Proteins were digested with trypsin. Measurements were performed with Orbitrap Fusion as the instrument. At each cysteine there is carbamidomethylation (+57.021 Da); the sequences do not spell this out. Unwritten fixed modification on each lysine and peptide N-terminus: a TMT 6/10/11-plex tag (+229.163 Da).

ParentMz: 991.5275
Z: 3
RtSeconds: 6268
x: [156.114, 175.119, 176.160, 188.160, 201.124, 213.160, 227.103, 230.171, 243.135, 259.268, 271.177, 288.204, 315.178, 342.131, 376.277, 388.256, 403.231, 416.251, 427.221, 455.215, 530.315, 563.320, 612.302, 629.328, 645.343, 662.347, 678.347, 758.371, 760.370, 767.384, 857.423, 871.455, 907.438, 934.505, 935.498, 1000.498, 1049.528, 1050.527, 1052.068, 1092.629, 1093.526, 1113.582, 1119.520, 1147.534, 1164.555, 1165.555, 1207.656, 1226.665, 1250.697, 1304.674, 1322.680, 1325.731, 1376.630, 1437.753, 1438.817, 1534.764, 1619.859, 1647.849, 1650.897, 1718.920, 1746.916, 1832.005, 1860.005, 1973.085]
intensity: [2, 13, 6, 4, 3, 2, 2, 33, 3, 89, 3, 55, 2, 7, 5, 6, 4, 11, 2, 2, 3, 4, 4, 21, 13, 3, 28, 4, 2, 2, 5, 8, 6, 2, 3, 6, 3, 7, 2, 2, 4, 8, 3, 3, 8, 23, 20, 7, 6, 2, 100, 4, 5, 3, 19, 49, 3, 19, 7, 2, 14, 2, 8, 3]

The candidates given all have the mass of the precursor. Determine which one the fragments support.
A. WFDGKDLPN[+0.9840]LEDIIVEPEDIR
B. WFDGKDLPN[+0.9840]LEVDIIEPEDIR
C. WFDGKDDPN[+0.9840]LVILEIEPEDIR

WFDGKDDPN[+0.9840]LVILEIEPEDIR, candidate C.

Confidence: 99%
Assignments: b7 (1322.680), y2 (288.204), b9 (1534.764), whole tag (230.171), b3 (678.347), y5 (629.328), b6 (1207.656), b10 (1647.849), y12 (1438.817), b11 (1746.916), DGKD internal (645.343), y1 (175.119), b1 (416.251), y9 (1113.582), y7 (871.455), b12 (1860.005), y10 (1226.665), PED internal (342.131), y14 (1650.897), y8 (1000.498), a1 (388.256), y5-NH3 (612.302), y11 (1325.731), b2 (563.320), y6 (758.371), y3 (403.231), a10 (1619.859), y2-NH3 (271.177), b13 (1973.085), LE internal (243.135), DGK internal (530.315), b7-H2O (1304.674), a11 (1718.920), b5 (1092.629), PEDI internal (455.215), LV internal (213.160), EP internal (227.103), a12 (1832.005)